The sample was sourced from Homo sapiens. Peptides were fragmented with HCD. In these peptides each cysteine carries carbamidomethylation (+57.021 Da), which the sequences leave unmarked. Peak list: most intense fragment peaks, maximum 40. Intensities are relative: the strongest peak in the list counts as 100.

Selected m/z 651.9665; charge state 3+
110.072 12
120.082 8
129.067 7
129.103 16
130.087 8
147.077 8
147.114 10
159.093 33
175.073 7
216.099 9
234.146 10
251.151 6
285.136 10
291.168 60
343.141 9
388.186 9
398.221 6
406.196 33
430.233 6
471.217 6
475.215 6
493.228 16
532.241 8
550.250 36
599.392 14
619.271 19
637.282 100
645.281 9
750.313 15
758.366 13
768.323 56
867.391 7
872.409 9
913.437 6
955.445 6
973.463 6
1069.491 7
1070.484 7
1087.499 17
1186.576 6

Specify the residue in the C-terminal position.
Lysine, i.e. K.

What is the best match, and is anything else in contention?
* SSWFHLNTNVMSGSN(deam)GSK [near certain]

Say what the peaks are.
110.072: immonium H
120.082: immonium F
129.103: y(1)-H2O
130.087: y(1)-NH3
147.077: a(2)
147.114: y(1)
159.093: immonium W
175.073: b(2)
216.099: int NT
234.146: y(2)
251.151: int HL
285.136: int FH
291.168: y(3)
343.141: b(3)-H2O
388.186: y(4)-H2O
398.221: int FHL
406.196: y(4)
471.217: int WFH
475.215: y(5)-H2O
493.228: y(5)
532.241: y(6)-H2O
550.250: y(6)
619.271: y(7)-H2O
637.282: y(7)
645.281: b(5)
750.313: y(8)-H2O
758.366: b(6)
768.323: y(8)
867.391: y(9)
872.409: b(7)
955.445: b(8)-H2O
973.463: b(8)
1069.491: b(9)-H2O
1070.484: b(9)-NH3
1087.499: b(9)
1186.576: b(10)

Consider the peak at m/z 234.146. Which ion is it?
The ion at m/z 234.146 is y(2), corresponding to the last 2 residues (SK), charge 1+.

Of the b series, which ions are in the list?
b2, b5, b6, b7, b8, b9 and b10.

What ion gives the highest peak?
The peak at m/z 637.282 is assigned to y(7), which represents the last 7 residues (SGSNGSK), charge 1+.

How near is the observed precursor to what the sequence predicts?
The calculated value is m/z 651.9635, and the resulting error is +4.6 ppm.